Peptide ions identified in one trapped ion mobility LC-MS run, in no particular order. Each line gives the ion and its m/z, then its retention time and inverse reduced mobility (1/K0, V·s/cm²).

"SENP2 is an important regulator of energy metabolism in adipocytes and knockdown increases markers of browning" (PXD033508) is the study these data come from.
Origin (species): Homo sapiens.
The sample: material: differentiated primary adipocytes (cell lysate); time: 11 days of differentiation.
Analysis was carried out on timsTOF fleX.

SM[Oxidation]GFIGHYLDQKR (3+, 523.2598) RT 23.7 min; 1/K0 = 0.766
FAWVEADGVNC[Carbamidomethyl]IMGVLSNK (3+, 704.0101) RT 78.7 min; 1/K0 = 0.925
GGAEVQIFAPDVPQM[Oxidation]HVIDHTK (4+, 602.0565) RT 31.9 min; 1/K0 = 0.822
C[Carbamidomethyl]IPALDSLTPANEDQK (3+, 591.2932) RT 38.2 min; 1/K0 = 0.875
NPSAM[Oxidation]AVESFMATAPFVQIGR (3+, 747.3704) RT 75.1 min; 1/K0 = 0.979
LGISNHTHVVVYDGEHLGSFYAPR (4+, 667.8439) RT 35.5 min; 1/K0 = 0.937
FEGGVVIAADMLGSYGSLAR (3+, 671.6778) RT 77.1 min; 1/K0 = 0.927
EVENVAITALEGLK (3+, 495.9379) RT 59.1 min; 1/K0 = 0.790
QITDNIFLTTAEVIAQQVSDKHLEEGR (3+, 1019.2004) RT 79.6 min; 1/K0 = 1.128
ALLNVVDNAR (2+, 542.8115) RT 28.9 min; 1/K0 = 0.867
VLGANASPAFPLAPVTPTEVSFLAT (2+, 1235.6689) RT 80.0 min; 1/K0 = 1.300
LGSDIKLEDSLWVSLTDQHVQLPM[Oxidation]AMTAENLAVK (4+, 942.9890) RT 76.3 min; 1/K0 = 0.939
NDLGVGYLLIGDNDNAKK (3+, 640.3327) RT 46.1 min; 1/K0 = 0.888
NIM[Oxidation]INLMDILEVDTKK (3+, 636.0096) RT 74.9 min; 1/K0 = 0.873
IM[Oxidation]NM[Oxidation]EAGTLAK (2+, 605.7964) RT 5.8 min; 1/K0 = 0.891
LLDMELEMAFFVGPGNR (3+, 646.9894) RT 79.9 min; 1/K0 = 0.901
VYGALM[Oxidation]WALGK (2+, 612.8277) RT 54.9 min; 1/K0 = 0.895
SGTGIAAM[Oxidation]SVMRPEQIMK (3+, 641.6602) RT 29.2 min; 1/K0 = 0.876
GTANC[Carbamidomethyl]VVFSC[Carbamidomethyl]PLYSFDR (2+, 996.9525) RT 55.2 min; 1/K0 = 1.126
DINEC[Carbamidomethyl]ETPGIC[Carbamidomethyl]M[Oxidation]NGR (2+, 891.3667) RT 14.0 min; 1/K0 = 1.026
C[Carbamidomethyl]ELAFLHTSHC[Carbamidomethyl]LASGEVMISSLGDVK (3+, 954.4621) RT 57.1 min; 1/K0 = 1.011
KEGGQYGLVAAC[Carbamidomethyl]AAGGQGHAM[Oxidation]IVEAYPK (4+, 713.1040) RT 27.4 min; 1/K0 = 0.963
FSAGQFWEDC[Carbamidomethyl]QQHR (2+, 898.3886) RT 35.0 min; 1/K0 = 1.112
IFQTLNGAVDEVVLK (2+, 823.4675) RT 53.8 min; 1/K0 = 1.041
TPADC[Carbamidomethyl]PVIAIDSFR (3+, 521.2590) RT 47.3 min; 1/K0 = 0.767
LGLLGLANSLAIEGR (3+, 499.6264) RT 71.2 min; 1/K0 = 0.810
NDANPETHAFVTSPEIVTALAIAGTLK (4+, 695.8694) RT 79.4 min; 1/K0 = 0.939
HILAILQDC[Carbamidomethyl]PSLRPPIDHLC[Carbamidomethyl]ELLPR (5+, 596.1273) RT 68.6 min; 1/K0 = 0.900
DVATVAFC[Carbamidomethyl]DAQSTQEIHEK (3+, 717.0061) RT 33.1 min; 1/K0 = 0.943
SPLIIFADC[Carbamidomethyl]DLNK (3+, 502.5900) RT 54.2 min; 1/K0 = 0.798
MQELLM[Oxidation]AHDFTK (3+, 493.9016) RT 27.0 min; 1/K0 = 0.779
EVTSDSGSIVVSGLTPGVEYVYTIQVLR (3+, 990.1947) RT 79.0 min; 1/K0 = 1.211
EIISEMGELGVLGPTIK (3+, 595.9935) RT 62.2 min; 1/K0 = 0.864
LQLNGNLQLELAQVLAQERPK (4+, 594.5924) RT 71.9 min; 1/K0 = 0.816
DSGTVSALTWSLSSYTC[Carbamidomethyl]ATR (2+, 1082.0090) RT 62.0 min; 1/K0 = 1.176
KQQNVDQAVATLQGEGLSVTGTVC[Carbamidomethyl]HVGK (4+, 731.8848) RT 44.9 min; 1/K0 = 0.977
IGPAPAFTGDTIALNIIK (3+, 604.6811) RT 65.7 min; 1/K0 = 0.834
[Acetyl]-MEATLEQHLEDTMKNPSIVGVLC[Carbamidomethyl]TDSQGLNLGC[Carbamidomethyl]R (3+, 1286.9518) RT 79.1 min; 1/K0 = 1.199
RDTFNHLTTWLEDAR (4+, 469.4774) RT 46.1 min; 1/K0 = 0.793
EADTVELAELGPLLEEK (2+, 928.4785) RT 65.2 min; 1/K0 = 1.103
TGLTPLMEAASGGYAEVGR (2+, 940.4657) RT 53.6 min; 1/K0 = 1.121
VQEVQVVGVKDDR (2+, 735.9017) RT 10.2 min; 1/K0 = 0.983
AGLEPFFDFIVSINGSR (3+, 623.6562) RT 80.6 min; 1/K0 = 0.884
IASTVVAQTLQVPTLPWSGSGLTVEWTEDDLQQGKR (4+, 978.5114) RT 77.8 min; 1/K0 = 1.135
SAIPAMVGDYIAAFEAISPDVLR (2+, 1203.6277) RT 80.9 min; 1/K0 = 1.262
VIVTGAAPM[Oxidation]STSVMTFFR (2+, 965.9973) RT 58.9 min; 1/K0 = 1.120
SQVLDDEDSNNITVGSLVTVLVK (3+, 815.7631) RT 77.0 min; 1/K0 = 1.022
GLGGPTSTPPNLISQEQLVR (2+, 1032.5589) RT 43.0 min; 1/K0 = 1.146
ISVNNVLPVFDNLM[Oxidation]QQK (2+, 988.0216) RT 63.4 min; 1/K0 = 1.131
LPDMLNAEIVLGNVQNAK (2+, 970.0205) RT 65.9 min; 1/K0 = 1.127
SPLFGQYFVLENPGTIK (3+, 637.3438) RT 68.8 min; 1/K0 = 0.885
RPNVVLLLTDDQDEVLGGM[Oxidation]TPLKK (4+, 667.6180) RT 51.3 min; 1/K0 = 0.906
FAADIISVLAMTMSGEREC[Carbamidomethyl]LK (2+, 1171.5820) RT 79.9 min; 1/K0 = 1.391
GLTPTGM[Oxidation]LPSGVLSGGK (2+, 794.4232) RT 36.5 min; 1/K0 = 1.031
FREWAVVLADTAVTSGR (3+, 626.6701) RT 55.1 min; 1/K0 = 0.913
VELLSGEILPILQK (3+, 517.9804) RT 70.9 min; 1/K0 = 0.805
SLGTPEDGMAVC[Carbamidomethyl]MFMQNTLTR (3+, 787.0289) RT 72.1 min; 1/K0 = 0.964
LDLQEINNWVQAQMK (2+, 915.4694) RT 79.0 min; 1/K0 = 1.100
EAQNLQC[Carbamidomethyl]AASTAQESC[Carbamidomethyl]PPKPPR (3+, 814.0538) RT 13.6 min; 1/K0 = 1.000
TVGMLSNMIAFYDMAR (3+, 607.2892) RT 79.5 min; 1/K0 = 0.848
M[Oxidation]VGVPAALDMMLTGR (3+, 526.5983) RT 73.6 min; 1/K0 = 0.844
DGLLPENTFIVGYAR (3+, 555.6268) RT 60.5 min; 1/K0 = 0.821